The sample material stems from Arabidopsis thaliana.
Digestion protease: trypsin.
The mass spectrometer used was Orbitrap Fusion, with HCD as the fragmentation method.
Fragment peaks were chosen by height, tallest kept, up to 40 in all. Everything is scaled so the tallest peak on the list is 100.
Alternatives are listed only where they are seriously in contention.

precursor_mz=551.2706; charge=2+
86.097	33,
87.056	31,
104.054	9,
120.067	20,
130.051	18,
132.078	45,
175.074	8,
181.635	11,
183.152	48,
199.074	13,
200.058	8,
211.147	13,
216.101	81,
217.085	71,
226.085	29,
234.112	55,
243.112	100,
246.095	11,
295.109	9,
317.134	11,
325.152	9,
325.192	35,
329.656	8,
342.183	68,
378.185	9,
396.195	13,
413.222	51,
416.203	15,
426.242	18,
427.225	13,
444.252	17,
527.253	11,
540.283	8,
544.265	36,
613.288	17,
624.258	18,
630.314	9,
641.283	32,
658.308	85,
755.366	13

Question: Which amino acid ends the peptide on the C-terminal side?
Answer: T, that is, threonine.

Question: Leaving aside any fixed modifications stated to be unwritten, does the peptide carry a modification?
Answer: No.

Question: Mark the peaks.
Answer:
120.07  y1+ +T
234.11  y2+ +N
444.25  y4+ +PI
243.11  b2+ +NQ
342.18  b3+ +V
413.22  b4+ +A
544.27  b5+ +M
658.31  b6+ +N
755.37  b7+ +P
216.10  y2-H2O+
217.09  y2-NH3+
426.24  y4-H2O+
427.23  y4-NH3+
540.28  y5-H2O+
226.09  b2-NH3+
325.15  b3-NH3+
396.20  b4-NH3+
641.28  b6-NH3+
87.06  a1+
630.31  a6+
183.15  internal-PI-CO
211.15  internal-PI
246.10  internal-MN
317.13  internal-AMN
325.19  internal-NPI
416.20  internal-VAMN
86.10  L/I immonium
104.05  M immonium

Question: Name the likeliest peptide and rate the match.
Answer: {"NQVAMNPINT": "99%"}

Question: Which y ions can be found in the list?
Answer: y1, y2 and y4.

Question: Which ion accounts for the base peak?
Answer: It is b2+ at m/z 243.112: the first 2 residues (NQ), charge 1+.

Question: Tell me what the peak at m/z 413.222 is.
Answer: It is b4+ at m/z 413.222: the first 4 residues (NQVA), charge 1+.